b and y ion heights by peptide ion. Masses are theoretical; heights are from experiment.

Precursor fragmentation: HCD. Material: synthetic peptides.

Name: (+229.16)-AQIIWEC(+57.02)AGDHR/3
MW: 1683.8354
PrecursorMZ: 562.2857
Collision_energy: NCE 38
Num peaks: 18
156.593 20 y_2^2+
175.119 250 y_1
242.617 10 y_4^2+
278.135 30 y_5^2+
301.207 140 b_1
312.178 999 y_2
358.151 20 y_6^2+
427.205 10 y_3
429.266 849 b_2
484.226 110 y_4
542.350 999 b_3
555.263 160 y_5
655.434 579 b_4
715.294 240 y_6
841.513 100 b_5
844.337 150 y_7
970.556 30 b_6
1030.416 110 y_8

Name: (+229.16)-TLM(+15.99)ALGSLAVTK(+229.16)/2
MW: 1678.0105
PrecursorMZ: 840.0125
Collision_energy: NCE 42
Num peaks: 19
331.218 999 b_1
376.276 729 y_1
444.302 609 b_2
477.323 729 y_2
509.329 10 y_8^2+
576.392 340 y_3
591.337 160 b_3
647.429 300 y_4
662.374 120 b_4
760.513 140 y_5
775.459 40 b_5
832.480 40 b_6
847.545 80 y_6
904.567 220 y_7
919.512 40 b_7
1017.651 100 y_8
1032.596 20 b_8
1088.688 80 y_9
1103.633 30 b_9

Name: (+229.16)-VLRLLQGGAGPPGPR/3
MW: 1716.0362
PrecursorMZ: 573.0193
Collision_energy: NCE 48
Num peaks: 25
175.119 941 y_1
262.153 43 y_5^2+
272.172 159 y_2
299.716 333 b_3^2+
329.193 130 y_3
329.239 999 b_1
412.800 87 b_5^2+
426.246 434 y_4
442.323 594 b_2
476.829 58 b_6^2+
505.340 130 b_7^2+
523.299 261 y_5
533.850 666 b_8^2+
569.369 348 b_9^2+
580.320 203 y_6
597.880 478 b_10^2+
651.357 72 y_7
708.379 145 y_8
765.400 463 y_9
824.592 58 b_5
893.459 232 y_10
1006.543 174 y_11
1066.693 87 b_8
1119.627 116 y_12
1194.752 116 b_10

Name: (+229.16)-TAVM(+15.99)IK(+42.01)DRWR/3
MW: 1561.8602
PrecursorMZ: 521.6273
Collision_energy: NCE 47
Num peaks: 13
175.119 470 y_1
259.153 440 y_3^2+
316.667 30 y_4^2+
331.218 370 b_1
361.198 320 y_2
401.720 30 y_5^2+
402.255 999 b_2
458.262 90 y_6^2+
501.323 679 b_3
517.299 110 y_3
632.326 10 y_4
648.359 30 b_4
802.432 10 y_5

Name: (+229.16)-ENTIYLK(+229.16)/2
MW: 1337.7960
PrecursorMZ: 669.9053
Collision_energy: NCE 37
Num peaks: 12
359.213 509 b_1
376.276 909 y_1
473.256 330 b_2
489.360 539 y_2
574.303 839 b_3
652.423 999 y_3
687.387 869 b_4
765.507 300 y_4
850.451 809 b_5
866.555 180 y_5
963.535 390 b_6
980.598 330 y_6

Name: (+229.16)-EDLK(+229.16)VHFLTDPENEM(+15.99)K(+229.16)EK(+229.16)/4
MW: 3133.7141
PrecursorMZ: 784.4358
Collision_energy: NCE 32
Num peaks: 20
359.213 59 b_1
376.276 176 y_1
431.792 59 y_3^2+
472.794 147 b_4^2+
474.240 235 b_2
505.318 118 y_2
522.329 176 b_5^2+
590.858 470 b_6^2+
626.852 59 y_6^2+
664.392 264 b_7^2+
720.934 206 b_8^2+
739.900 705 y_8^2+
771.458 176 b_9^2+
797.413 59 y_9^2+
828.972 999 b_10^2+
847.937 59 y_10^2+
887.834 29 y_16^3+
904.479 59 y_11^2+
942.019 29 b_12^2+
978.013 59 y_12^2+

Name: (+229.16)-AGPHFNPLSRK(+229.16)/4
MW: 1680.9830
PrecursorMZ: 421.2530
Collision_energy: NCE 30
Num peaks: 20
120.081 160 imm F
266.692 10 y_2^2+
296.674 460 b_4^2+
301.207 60 b_1
310.208 20 y_3^2+
358.229 999 b_2
366.750 20 y_4^2+
370.208 70 b_5^2+
376.276 80 y_1
409.910 40 y_8^3+
415.276 470 y_5^2+
427.230 280 b_6^2+
455.282 330 b_3
461.268 20 y_10^3+
472.298 529 y_6^2+
475.756 30 b_7^2+
545.832 719 y_7^2+
592.340 130 b_4
614.362 130 y_8^2+
829.546 30 y_5